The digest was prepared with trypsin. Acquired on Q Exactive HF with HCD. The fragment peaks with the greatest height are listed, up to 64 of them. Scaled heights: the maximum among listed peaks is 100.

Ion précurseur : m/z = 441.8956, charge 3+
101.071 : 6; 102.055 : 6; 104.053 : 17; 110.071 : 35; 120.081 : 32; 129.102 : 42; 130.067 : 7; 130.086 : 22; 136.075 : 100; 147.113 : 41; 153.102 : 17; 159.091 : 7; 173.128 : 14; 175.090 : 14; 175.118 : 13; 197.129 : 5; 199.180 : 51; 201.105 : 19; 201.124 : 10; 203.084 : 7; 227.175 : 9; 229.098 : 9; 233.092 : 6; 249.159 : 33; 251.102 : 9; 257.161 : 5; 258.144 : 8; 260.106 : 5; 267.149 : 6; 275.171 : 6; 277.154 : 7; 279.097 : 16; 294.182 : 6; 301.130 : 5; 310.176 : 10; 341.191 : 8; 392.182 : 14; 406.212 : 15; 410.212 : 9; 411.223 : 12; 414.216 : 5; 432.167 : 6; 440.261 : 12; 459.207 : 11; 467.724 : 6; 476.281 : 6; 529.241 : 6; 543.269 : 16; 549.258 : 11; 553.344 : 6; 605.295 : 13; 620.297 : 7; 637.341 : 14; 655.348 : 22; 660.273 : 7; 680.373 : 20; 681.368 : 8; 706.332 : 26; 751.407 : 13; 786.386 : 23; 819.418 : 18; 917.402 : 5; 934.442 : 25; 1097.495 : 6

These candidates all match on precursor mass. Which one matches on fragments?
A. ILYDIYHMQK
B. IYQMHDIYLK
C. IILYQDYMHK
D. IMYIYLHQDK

Best fit: A
b and y ions that find a matching peak: 12 for A, 2 for B, 4 for C and 1 for D.

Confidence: 0.99
Fragment ions:
  136.075 imm. Y
  199.180 a2+
  129.102 y1-H2O+
  147.113 y1+
  110.071 imm. H
  249.159 internal LY-CO
  706.332 y5+
  934.442 y7+
  130.086 y1-NH3+
  819.418 y6+
  104.053 imm. M
  543.269 y4+
  279.097 internal YD
  406.212 y3+
  392.182 internal LYD
  549.258 y8++
  459.207 y7-NH3++
  227.175 b2+
  410.212 y6++
  251.102 internal YD-CO
  258.144 y2-NH3+
  277.154 internal LY
  529.241 internal DIYH
  275.171 y2+
  467.724 y7++
  1097.495 y8+
  432.167 internal YHM
  101.071 imm. Q
  260.106 internal MQ
  301.130 internal YH
  257.161 y2-H2O+